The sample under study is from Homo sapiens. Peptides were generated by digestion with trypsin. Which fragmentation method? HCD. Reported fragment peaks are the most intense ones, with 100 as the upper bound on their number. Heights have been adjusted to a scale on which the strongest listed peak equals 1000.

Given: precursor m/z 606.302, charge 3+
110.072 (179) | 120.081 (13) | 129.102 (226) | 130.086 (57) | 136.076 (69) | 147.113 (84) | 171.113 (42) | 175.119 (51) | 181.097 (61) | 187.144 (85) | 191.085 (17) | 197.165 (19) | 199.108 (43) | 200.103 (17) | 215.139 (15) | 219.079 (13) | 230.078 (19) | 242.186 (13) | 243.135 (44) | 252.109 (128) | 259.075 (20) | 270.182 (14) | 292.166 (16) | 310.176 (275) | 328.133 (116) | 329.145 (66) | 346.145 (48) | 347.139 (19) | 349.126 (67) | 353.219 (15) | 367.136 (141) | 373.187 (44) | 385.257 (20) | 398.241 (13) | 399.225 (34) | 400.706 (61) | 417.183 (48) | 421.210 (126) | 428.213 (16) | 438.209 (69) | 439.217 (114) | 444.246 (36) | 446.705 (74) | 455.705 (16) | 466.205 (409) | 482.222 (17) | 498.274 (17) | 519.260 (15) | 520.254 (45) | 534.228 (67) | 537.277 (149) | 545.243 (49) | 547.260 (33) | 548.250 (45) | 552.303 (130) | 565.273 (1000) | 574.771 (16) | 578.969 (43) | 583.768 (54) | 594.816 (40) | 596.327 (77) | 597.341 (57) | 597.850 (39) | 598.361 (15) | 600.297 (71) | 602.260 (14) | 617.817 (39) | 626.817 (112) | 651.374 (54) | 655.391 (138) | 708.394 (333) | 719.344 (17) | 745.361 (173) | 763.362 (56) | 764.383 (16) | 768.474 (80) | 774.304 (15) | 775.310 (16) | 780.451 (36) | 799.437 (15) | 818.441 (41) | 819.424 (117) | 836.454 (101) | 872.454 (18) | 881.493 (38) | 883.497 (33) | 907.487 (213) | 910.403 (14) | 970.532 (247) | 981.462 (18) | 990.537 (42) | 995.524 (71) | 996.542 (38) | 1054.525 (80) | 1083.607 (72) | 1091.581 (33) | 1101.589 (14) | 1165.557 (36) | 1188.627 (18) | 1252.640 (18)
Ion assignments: 147.113 y1; 310.176 y2; 439.217 y3; 552.303 y4; 651.374 y5; 708.394 y6; 836.454 y7; 907.487 y8; 1054.525 y9; 626.817 y11++; 252.109 b2; 367.136 b3; 466.205 b4; 565.273 b5; 910.403 b8; 455.705 b8++; 583.768 b11++; 129.102 y1-H2O; 130.086 y1-NH3; 292.166 y2-H2O; 421.210 y3-H2O; 818.441 y7-H2O; 819.424 y7-NH3; 1091.581 y10-CH4SO; 1188.627 y11-CH4SO; 594.816 y11-CH4SO++; 617.817 y11-H2O++; 349.126 b3-H2O; 547.260 b5-H2O; 548.250 b5-NH3; 745.361 b7-H2O; 373.187 b7-H2O++; 446.705 b8-H2O++; 482.222 b9-H2O++; 438.209 a4; 537.277 a5; 600.297 parent-H2O+++; 171.113 int PT-CO; 181.097 int PT-H2O; 191.085 int M(+15.99)A-CO; 199.108 int PT; 200.103 int AQ; 215.139 int IE-CO; 219.079 int M(+15.99)A; 230.078 int ND; 243.135 int IE; 270.182 int GVI; 328.133 int PTM(+15.99)-H2O; 329.145 int NDV; 346.145 int PTM(+15.99); 347.139 int M(+15.99)AQ; 398.241 int QGVI; 399.225 int GVIE; 417.183 int PTM(+15.99)A; 428.213 int NDVV; 545.243 int PTM(+15.99)AQ; 602.260 int PTM(+15.99)AQG; 110.072 imm(H); 136.076 imm(Y)
Suggested sequence: HNDVVPTM(+15.99)AQGVIEYK (50%); alternatively HNDVVPTM(+15.99)AQGVLEYK (50%)
Mass alone cannot separate the I and L versions.
Precursor neutral mass: 1815.884 Da